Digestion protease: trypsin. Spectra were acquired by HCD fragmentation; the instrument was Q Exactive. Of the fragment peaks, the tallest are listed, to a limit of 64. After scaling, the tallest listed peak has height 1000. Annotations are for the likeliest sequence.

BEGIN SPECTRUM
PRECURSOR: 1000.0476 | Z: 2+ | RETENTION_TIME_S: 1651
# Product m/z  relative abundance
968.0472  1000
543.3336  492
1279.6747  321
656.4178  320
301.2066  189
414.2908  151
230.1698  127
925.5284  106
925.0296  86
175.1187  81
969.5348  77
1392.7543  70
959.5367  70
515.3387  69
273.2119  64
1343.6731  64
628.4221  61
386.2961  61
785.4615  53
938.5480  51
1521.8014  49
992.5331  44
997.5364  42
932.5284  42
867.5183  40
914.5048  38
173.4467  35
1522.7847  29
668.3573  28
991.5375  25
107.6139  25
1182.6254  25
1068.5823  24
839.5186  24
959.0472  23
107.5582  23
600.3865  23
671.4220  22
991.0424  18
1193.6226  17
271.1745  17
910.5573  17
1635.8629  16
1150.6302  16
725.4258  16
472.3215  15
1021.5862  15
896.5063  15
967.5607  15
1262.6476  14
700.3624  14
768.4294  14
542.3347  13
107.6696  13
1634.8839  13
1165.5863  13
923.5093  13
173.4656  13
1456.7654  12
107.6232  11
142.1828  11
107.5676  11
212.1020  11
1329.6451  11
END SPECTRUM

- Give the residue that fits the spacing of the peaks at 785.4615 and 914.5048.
  That is a gap of 129.0433, so it matches glutamate (E) (residue mass 129.0426).

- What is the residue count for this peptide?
  17 amino acid residues.

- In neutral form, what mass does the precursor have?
  Neutral mass: 1998.081 Da; formula: (m/z − 1.00728) × 2.

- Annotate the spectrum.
  175.1187 is y(1), 212.1020 is int(PN), 230.1698 is tag ion, 271.1745 is y(2)-NH3, 273.2119 is a(1), 301.2066 is b(1), 386.2961 is a(2), 414.2908 is b(2), 472.3215 is y(4), 515.3387 is a(3), 543.3336 is b(3), 600.3865 is y(6), 628.4221 is a(4), 656.4178 is b(4), 671.4220 is y(7), 768.4294 is y(8)-NH3, 785.4615 is y(8), 839.5186 is a(6), 867.5183 is b(6), 910.5573 is a(7), 914.5048 is y(9), 938.5480 is b(7), 968.0472 is precursor-CH4SO++, 991.0424 is precursor-H2O++, 991.5375 is precursor-NH3++, 997.5364 is y(10)-CH4SO, 1021.5862 is b(8)-CH4SO, 1068.5823 is y(11)-CH4SO, 1150.6302 is b(9)-CH4SO, 1182.6254 is y(12)-CH4SO, 1279.6747 is y(13)-CH4SO, 1343.6731 is y(13), 1392.7543 is y(14)-CH4SO, 1456.7654 is y(14), 1521.8014 is y(15)-CH4SO, 1634.8839 is y(16)-CH4SO

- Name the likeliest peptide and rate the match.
  1. [+229.1629]-AIELPNAM[+15.9949]ENAGAALIR (almost certain)

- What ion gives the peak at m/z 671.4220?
  m/z 671.4220 is labelled y(7), which refers to the last 7 residues (AGAALIR), charge 1+.

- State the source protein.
  Chaperonin 60 subunit alpha 1, chloroplastic (CPN60A1, P21238), residues 103 to 119; the same sequence is also encoded elsewhere (other genes: 1).

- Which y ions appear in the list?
  y1, y4, y6, y7, y8, y9, y13 and y14.